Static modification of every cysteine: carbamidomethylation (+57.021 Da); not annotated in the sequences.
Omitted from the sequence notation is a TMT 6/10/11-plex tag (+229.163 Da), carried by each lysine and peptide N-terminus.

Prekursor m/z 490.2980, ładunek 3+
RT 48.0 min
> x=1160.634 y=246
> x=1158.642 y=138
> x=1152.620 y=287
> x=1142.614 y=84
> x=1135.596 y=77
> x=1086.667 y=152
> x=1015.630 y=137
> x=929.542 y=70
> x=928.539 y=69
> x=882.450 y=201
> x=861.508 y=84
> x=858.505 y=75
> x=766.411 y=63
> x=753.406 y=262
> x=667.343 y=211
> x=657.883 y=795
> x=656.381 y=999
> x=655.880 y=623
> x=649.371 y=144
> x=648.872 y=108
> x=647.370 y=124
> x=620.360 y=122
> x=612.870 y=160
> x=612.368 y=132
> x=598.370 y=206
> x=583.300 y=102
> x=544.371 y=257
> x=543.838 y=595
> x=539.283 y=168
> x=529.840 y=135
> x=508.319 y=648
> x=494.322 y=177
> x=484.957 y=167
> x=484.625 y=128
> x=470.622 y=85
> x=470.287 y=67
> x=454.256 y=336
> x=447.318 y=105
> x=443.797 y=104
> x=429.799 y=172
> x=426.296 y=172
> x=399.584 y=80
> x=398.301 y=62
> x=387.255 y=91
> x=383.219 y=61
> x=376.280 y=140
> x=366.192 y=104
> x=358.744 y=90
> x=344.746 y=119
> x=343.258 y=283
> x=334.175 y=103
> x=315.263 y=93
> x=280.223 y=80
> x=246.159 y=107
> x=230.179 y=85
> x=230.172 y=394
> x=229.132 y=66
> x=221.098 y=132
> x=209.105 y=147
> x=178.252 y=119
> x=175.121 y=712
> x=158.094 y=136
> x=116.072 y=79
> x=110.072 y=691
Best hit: KEGLEAHAR
Match confidence: firm
Not ruled out: none found
Elemental formula: C58[13C]8H111N17[15N]2O18; Intensity explained: 43%; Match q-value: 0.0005; Source protein: Histidinol dehydrogenase (hisD, B8FP19); Location: 410-418; Species: Desulfitobacterium hafniense; Order not fixed by the main ion series: none
Assignments: 110.072 [imm(H)] | 158.094 [y1-17] | 175.121 [y1] | 229.132 [y2-17] | 230.172 [cleaved tag] | 246.159 [y2] | 358.744 [b2^2+] | 366.192 [y3-17] | 383.219 [y3] | 387.255 [b3^2+] | 443.797 [b4^2+] | 454.256 [y4] | 484.625 [parent-17^3+] | 484.957 [parent-17^3+ iso1] | 508.319 [b5^2+] | 543.838 [b6^2+] | 583.300 [y5] | 612.368 [b7^2+] | 612.870 [b7^2+ iso1] | 753.406 [y7] | 882.450 [y8] | 1015.630 [b5] | 1086.667 [b6]

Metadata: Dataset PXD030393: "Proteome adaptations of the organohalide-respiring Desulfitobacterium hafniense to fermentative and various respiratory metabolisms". The origin of the sample is Desulfitobacterium hafniense DCB-2. Sample details: strain: DCB-2; material: cells; extract: OFF-Gel peptide fraction; fraction: 09. Protein digestion was performed with trypsin. MS2 spectra: HCD, acquired on Orbitrap Fusion Lumos.